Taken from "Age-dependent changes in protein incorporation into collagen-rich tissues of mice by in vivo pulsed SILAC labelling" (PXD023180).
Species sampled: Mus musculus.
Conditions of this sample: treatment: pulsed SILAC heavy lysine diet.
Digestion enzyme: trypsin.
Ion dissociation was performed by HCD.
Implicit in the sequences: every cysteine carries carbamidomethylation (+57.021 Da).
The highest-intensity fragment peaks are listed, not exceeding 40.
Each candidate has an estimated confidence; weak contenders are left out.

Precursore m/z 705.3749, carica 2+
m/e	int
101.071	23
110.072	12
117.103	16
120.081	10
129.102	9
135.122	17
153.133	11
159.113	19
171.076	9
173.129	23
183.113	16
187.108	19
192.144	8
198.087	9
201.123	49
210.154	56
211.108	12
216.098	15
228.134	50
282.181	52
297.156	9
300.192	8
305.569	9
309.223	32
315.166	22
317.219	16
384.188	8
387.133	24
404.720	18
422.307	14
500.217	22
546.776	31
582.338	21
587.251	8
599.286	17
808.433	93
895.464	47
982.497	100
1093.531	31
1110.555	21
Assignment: LSVQSSPECIVGK[Label:13C(6)] (confidence 99%)
Modified residues: a heavy SILAC label on K13 | Elemental formula: C53[13C]6H102N16O21S | Theoretical neutral mass: 1408.7327 Da | Mass error: +1.8 ppm | From protein: Coagulation factor XIII A chain (F13a1, Q8BH61) | Organism: Mus musculus | Precursor neutral mass: 1408.735 Da | Order not shown by the fragments: L1-S2, P7-E8
Identified fragments:
982.497 y9
808.433 y7
210.154 y2
282.181 b3-18
228.134 int VQ
201.123 b2
895.464 y8
309.223 y3
546.776 y10-18^2
1093.531 y10-17
387.133 int PEC
101.071 Imm-Q
173.129 a2
315.166 int SVQ
500.217 int PECI
582.338 y5
1110.555 y10
159.113 int SV-28
187.108 int SV
404.720 y7^2
599.286 int PECIV
135.122 y1-18
183.113 b2-18
216.098 int QS
422.307 y4
153.133 y1
198.087 int QS-18
297.156 int SVQ-18
300.192 b3
192.144 y2-18